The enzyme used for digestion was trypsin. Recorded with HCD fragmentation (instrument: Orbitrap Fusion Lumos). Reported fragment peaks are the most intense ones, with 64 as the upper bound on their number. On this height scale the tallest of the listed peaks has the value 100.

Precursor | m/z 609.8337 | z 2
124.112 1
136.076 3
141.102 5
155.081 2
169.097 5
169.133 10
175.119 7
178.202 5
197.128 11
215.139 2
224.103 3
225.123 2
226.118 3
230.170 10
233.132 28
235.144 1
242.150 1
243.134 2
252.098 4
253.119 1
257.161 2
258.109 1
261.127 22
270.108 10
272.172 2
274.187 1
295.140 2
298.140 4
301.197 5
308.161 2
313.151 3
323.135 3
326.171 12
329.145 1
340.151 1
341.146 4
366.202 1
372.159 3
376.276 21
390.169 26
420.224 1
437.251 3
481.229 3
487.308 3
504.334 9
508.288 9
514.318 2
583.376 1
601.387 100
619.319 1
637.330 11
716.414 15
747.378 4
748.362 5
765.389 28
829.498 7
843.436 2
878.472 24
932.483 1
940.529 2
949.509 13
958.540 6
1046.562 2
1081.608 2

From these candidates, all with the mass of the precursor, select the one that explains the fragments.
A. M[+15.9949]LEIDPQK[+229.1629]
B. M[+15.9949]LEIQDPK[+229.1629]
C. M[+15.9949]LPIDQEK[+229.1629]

(A)
Matched b and y ions per candidate: 8 for A, 6 for B and 3 for C.

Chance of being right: 0.99
Fragment annotation:
376.28	y1
504.33	y2
601.39	y3
716.41	y4
829.50	y5
958.54	y6
261.13	b2
390.17	b3
487.31	y2-NH3
583.38	y3-H2O
940.53	y6-H2O
197.13	b2-CH4SO
326.17	b3-CH4SO
372.16	b3-H2O
233.13	a2
215.14	LE-CO internal
225.12	LE-H2O internal
226.12	PQ internal
243.13	LE internal
341.15	DPQ internal
230.17	whole tag